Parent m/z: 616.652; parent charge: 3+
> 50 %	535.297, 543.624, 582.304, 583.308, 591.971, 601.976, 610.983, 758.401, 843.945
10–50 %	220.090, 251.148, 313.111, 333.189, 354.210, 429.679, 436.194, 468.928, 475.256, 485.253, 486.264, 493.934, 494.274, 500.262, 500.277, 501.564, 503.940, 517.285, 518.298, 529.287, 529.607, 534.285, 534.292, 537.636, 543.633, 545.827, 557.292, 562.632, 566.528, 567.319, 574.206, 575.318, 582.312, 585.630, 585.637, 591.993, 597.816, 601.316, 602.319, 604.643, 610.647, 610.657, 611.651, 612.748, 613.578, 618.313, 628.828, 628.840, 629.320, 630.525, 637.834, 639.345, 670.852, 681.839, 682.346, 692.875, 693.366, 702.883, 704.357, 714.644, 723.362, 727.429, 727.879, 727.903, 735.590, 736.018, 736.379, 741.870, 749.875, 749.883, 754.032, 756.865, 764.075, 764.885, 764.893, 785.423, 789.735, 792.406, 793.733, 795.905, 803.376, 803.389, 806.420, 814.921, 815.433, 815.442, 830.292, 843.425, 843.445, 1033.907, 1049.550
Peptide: TRIDEANQRATKMLGSG, 99%
Mods: none
Explained intensity: 17%
Cleavages seen: 8 of 16
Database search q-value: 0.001
From protein: Synaptosomal-associated protein 25 (Snap25, P60879)
Taxon: Mus musculus
Residues the ladder does not order: T1-R2, I3-D4, E5-A10, S16-G17
Assigned peaks: y3+ 220.090 | b3-NH3+ 354.210 | b4+ 486.264 | p-H2O+++ 610.647 | p-NH3+++ 610.983 | b11++ 628.828 | y13++ 681.839 | y13++ isotope 682.346 | b12++ 692.875 | y7+ 693.366 | b13-NH3++ 749.875 | b13++ 758.401 | y15++ 795.905 | b14-NH3++ 806.420 | b14++ 814.921 | b15++ 843.445

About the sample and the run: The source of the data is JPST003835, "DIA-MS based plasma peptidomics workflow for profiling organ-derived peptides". The biological material was derived from Mus musculus. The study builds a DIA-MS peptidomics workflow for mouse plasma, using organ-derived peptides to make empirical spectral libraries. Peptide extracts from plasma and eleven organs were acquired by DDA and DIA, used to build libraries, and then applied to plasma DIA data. Sample conditions: material: hippocampus; extract: endogenous peptide extract. No digest: the peptides were measured without adding a protease. Source instrument: timsTOF HT.